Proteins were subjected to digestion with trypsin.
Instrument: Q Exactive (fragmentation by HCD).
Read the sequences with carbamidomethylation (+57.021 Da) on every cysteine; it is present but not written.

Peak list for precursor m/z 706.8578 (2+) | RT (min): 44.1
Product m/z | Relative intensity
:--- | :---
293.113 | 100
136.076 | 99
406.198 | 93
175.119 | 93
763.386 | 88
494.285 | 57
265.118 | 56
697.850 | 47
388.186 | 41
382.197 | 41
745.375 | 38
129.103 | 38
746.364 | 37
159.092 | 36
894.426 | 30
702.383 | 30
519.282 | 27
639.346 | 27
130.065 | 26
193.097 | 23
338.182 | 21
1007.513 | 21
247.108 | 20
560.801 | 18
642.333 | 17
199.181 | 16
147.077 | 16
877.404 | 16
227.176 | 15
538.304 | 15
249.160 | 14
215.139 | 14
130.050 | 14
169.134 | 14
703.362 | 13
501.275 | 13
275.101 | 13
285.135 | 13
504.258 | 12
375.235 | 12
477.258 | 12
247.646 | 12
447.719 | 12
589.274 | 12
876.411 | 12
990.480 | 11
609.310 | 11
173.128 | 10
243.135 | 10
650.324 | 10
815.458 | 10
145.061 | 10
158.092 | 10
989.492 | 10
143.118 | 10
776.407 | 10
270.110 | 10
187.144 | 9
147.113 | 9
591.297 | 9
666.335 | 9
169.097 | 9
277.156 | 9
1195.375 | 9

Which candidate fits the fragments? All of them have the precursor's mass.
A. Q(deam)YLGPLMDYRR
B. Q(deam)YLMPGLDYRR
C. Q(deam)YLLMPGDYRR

C, namely Q(deam)YLLMPGDYRR.

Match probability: 0.98
Identified fragments:
293.113	b(2)
136.076	Imm-Y
406.198	b(3)
175.119	y(1)
763.386	y(6)
494.285	y(3)
265.118	a(2)
697.850	parent-H2O++
388.186	b(3)-H2O
382.197	y(6)++
745.375	y(6)-H2O
746.364	y(6)-NH3
894.426	y(7)
519.282	b(4)
1007.513	y(8)
560.801	y(9)++
642.333	y(10)++
199.181	internal-LL-CO
877.404	y(7)-NH3
227.176	internal-LL
249.160	internal-YL-CO
501.275	b(4)-H2O
275.101	b(2)-H2O
504.258	y(8)++
477.258	y(3)-NH3
447.719	y(7)++
589.274	internal-PGDYR
876.411	y(7)-H2O
990.480	y(8)-NH3
609.310	y(4)
650.324	b(5)
158.092	y(1)-NH3
989.492	y(8)-H2O
270.110	internal-PGD
591.297	y(4)-H2O
666.335	y(5)
277.156	internal-YL